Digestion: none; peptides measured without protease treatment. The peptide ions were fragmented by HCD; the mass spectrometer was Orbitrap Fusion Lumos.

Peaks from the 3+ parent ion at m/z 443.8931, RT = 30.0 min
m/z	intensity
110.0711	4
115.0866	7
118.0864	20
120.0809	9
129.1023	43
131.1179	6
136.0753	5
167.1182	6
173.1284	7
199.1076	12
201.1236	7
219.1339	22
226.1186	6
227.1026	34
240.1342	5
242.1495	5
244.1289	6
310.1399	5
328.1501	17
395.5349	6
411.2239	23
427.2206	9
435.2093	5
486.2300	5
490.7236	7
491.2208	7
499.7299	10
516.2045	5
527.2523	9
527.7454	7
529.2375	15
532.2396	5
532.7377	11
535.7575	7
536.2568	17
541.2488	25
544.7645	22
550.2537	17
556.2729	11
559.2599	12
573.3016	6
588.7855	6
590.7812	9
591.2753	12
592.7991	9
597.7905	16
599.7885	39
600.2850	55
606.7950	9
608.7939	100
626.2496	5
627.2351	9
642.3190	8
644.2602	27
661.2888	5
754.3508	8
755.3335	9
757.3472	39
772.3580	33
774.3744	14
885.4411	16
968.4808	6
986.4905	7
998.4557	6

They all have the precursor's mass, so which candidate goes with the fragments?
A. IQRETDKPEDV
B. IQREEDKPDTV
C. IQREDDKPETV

IQREDDKPETV, candidate C.

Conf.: highly likely, 90%
Next best: QREDDKPETVI - less likely, 5%
Annotation (top candidate): 118.0864 (y1+), 199.1076 (int(PE-CO)), 201.1236 (y2-H2O+), 219.1339 (y2+), 227.1026 (int(PE)), 242.1495 (b2+), 244.1289 (int(DK)), 310.1399 (int(PET-H2O)), 328.1501 (int(PET)), 427.2206 (y4-H2O+), 516.2045 (int(REDD)), 529.2375 (int(QRED)), 535.7575 (y9-H2O++), 536.2568 (y9-NH3++), 544.7645 (y9++), 556.2729 (b9++), 597.7905 (b10-H2O++), 599.7885 (y10-H2O++), 600.2850 (y10-NH3++), 606.7950 (b10++), 608.7939 (y10++), 642.3190 (b5+), 757.3472 (b6+), 885.4411 (b7+)